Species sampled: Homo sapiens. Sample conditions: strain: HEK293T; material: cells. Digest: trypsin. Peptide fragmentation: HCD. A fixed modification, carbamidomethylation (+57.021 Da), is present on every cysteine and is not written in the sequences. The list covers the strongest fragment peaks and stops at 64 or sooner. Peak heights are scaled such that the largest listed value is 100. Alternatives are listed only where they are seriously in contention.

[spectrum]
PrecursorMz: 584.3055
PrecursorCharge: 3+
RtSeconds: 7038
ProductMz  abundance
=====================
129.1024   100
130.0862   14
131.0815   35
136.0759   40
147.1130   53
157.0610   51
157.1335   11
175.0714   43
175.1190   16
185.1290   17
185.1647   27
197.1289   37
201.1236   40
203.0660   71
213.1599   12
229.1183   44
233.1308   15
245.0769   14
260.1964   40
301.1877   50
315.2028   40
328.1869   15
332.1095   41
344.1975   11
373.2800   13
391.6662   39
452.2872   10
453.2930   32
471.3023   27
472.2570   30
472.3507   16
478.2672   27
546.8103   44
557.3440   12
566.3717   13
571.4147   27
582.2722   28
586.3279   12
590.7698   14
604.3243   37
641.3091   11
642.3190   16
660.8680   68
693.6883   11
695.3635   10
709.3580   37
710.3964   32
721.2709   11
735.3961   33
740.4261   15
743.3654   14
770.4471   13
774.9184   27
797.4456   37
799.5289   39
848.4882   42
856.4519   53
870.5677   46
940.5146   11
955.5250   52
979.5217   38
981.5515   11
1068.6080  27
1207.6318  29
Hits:
1) SDEVIDLMIKEYPAK | 0.99
Modifications: none; Precursor mass error: +5.0 ppm; Bond coverage: 11 of 14; Precursor neutral mass: 1749.895 Da; Residues the ladder does not order: S1-D2, K10-E11, P13-A14
Peak identities: 147.1130 = y1; 315.2028 = y3; 478.2672 = y4; 735.3961 = y6; 848.4882 = y7; 979.5217 = y8; 546.8103 = y9 2+; 1207.6318 = y10; 604.3243 = y10 2+; 660.8680 = y11 2+; 710.3964 = y12 2+; 774.9184 = y13 2+; 203.0660 = b2; 332.1095 = b3; 129.1024 = y1-H2O; 130.0862 = y1-NH3; 201.1236 = y2-NH3; 175.0714 = a2; 328.1869 = VID internal; 136.0759 = Y immonium